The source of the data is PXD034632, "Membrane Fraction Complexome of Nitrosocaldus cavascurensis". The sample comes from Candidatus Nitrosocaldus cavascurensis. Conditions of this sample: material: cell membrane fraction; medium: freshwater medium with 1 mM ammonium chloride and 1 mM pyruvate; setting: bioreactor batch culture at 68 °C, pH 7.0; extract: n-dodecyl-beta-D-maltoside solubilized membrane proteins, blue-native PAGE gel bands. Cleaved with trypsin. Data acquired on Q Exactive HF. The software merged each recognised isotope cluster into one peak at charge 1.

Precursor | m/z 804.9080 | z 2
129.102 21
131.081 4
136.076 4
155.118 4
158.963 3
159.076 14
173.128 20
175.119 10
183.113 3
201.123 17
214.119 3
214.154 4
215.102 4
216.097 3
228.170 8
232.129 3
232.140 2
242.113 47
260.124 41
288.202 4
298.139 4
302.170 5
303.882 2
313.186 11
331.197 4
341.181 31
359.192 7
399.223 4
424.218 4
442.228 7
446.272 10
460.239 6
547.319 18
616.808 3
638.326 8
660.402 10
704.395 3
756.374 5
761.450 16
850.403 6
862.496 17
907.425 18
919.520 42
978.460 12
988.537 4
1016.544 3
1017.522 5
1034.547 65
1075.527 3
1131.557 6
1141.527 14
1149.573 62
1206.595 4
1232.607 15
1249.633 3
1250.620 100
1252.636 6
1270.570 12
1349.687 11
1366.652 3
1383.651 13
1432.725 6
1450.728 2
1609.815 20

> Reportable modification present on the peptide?
Yes. Modification(s): deamidation on N7.

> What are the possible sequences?
#1 SATVTDN[Deamidated]GTTLTGTIR, probability 99%

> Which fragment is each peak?
a2 131.08, b2 159.08, int. TV-CO 173.13, y1 175.12, int. TV-H2O 183.11, int. TV 201.12, a3 232.13, b3-H2O 242.11, b3 260.12, y2 288.20, int. TVT 302.17, a4 331.20, b4-H2O 341.18, b4 359.19, b5-H2O 442.23, y4 446.27, b5 460.24, y5 547.32, y12-H2O++ 616.81, y6 660.40, y7 761.45, y8 862.50, y9 919.52, y10-H2O 1016.54, y10-NH3 1017.52, y10 1034.55, y11-H2O 1131.56, y11 1149.57, y12-H2O 1232.61, y12 1250.62, y13 1349.69, y14-H2O 1432.73, y14 1450.73

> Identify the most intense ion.
The identity of the m/z 1250.620 peak is y12: the last 12 residues (TDNGTTLTGTIR), charge 1+.

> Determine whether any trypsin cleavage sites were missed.
No.

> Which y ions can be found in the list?
y1, y2, y4, y5, y6, y7, y8, y9, y10, y11, y12, y13 and y14.

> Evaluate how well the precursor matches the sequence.
A theoretical m/z of 804.9074 puts the error at +0.7 ppm.